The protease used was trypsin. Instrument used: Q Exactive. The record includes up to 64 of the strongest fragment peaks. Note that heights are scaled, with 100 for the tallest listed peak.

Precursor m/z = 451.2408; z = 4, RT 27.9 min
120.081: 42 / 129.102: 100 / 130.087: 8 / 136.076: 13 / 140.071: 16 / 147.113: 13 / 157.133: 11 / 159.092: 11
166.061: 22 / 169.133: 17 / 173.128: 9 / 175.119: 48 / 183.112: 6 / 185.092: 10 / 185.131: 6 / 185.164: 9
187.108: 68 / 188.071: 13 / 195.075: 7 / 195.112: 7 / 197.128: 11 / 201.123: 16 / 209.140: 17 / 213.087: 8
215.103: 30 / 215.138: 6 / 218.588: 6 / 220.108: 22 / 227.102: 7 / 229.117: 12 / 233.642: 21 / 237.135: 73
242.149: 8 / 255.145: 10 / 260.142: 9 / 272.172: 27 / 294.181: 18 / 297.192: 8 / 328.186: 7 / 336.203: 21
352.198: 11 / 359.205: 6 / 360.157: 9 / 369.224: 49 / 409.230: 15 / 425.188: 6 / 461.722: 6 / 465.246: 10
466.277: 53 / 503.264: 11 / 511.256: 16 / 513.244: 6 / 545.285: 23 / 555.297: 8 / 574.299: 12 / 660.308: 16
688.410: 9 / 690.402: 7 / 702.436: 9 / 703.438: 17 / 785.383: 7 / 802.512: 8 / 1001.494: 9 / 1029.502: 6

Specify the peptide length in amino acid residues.
Peptide length = 16 residues.

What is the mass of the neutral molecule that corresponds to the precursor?
Neutral mass = 4 × (m/z − 1.00728) = 1800.934 Da.

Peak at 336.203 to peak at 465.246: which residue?
It works out to 129.043, which fits glutamate (E) (residue mass 129.043).

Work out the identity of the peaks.
175.119 = y1+, 272.172 = y2+, 369.224 = y3+, 466.277 = y4+, 233.642 = y4++, 555.297 = y10++, 237.135 = b2+, 336.203 = b3+, 465.246 = b4+, 511.256 = b9++, 255.145 = y2-NH3+, 352.198 = y3-NH3+, 209.140 = a2+

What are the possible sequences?
VHVELDGDRMLAPPPR
Assignment confidence: 0.99

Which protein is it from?
Hyaluronan/mRNA-binding protein domain-containing protein (AA0117_g3783, A0A177DUY8, Alternaria alternata), residues 244 to 259.